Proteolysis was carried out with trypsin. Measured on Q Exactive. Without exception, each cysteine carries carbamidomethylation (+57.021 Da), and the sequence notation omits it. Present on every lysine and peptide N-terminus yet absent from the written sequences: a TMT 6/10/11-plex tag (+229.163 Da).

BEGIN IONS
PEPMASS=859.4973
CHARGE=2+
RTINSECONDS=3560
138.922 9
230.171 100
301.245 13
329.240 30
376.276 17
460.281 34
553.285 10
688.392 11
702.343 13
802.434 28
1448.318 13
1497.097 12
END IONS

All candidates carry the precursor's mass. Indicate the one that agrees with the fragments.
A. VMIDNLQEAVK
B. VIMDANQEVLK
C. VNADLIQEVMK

Best fit: A
b and y ions with a match: 5 for A, 3 for B and 2 for C.

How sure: near certain, 99%
Fragment assignments: 376.276: y1, 329.240: b1, 460.281: b2, 688.392: b4, 802.434: b5, 301.245: a1, 230.171: cleaved tag